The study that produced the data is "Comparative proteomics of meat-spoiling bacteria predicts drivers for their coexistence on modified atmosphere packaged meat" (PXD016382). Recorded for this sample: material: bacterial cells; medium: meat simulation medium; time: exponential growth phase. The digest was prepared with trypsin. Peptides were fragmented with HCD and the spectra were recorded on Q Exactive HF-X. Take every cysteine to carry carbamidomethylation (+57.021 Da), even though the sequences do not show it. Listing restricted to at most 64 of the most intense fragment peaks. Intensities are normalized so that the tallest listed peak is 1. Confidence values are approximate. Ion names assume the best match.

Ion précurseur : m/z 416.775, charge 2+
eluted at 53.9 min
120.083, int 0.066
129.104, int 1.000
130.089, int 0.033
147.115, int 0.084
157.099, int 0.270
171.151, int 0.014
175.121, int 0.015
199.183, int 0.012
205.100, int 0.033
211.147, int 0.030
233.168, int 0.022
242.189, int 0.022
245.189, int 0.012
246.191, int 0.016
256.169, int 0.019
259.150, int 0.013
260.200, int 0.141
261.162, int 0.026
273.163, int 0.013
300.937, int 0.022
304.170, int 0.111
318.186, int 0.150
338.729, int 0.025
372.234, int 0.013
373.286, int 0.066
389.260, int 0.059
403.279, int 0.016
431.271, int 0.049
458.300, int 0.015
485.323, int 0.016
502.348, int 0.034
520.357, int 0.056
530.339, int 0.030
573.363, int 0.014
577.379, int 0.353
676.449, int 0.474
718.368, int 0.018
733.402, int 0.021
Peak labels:
y1 +K 147.115
y2 +L 260.200
y3 +L 373.286
y4 +F 520.357
y5 +G 577.379
y6 +V 676.449
y6 2+ 338.729
b2 +GV 157.099
b3 +V 256.169
y1-NH3 130.089
y2-H2O 242.189
y4-H2O 502.348
a2 129.104
internal GF 205.100
internal FL-CO 233.168
internal FL 261.162
internal VGF 304.170
internal GFL 318.186
internal GFLL 431.271
immonium F 120.083
Shortlist:
1. GVVGFLLK - 99%
Chemical formula: C41H69N9O9